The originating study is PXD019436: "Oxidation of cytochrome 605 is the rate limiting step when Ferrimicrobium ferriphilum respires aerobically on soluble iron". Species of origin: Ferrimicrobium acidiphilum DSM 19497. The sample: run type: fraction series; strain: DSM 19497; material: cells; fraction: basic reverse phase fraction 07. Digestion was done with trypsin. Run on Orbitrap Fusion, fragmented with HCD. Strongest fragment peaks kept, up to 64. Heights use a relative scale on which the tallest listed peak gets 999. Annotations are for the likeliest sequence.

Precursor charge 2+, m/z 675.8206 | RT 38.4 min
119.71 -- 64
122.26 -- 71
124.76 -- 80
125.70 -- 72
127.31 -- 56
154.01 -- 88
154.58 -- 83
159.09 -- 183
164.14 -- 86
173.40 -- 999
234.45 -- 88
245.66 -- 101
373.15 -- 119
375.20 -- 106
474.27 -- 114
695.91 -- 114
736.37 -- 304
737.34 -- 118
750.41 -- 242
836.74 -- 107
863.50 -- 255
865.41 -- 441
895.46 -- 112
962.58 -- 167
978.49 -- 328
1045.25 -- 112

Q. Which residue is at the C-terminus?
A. Arginine, i.e. R.

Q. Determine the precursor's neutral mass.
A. The m/z less the proton mass (1.00728), all multiplied by 2, is 1349.627 Da.

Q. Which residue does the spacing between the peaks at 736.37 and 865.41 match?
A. Taking the difference yields 129.04, in agreement with glutamate (E), residue mass 129.04.

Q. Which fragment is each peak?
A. y7 at 865.41, y8 at 978.49, y6 at 736.37, imm. W at 159.09, b3 at 373.15, y4 at 474.27, y3 at 375.20

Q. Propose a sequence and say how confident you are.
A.
1) GEWLEFDVEAR 0.99

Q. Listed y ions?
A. y3, y4, y6, y7 and y8.

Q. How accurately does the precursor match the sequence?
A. Taking 675.8199 as the calculated m/z, the error equals +1.1 ppm.

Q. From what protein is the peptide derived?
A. DNA-directed RNA polymerase subunit beta (rpoB, A0A0D8FWV3), residues 166 to 176.